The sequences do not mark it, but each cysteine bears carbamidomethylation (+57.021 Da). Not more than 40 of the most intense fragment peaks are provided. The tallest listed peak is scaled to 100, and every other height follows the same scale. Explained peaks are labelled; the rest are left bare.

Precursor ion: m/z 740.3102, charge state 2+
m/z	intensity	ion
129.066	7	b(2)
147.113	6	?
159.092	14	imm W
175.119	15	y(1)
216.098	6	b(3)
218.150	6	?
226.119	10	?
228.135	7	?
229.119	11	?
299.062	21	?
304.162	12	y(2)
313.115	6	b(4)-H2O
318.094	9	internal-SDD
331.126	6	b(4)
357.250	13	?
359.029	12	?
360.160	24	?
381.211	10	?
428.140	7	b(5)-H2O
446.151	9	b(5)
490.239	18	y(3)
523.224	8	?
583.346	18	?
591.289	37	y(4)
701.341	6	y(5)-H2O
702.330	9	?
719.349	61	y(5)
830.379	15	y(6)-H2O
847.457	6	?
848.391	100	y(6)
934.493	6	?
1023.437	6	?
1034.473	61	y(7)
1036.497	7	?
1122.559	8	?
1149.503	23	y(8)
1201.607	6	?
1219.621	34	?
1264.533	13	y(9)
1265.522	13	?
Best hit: AGSDDWEQTWER
Estimated confidence: firm, 99%
Alternative assignments: n/a
Molecular formula: C63H86N18O24 | Calculated mass: 1478.6062 Da | Precursor error: -0.3 ppm | Intensity explained: 64% | Cleavages seen: 10 of 11 | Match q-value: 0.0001 | Order not fixed by the main ion series: A1-G2

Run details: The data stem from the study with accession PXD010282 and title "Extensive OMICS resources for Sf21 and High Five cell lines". The study's record names Spodoptera frugiperda and Trichoplusia ni. Conditions of this sample: strain: High Five; material: cells; extract: tryptic peptides, high pH reversed-phase prefractionated; method: MaxQuant Andromeda peak list, HCD FTMS. Digest: trypsin. Fragments with a clear isotope pattern were recalculated as singly charged ions.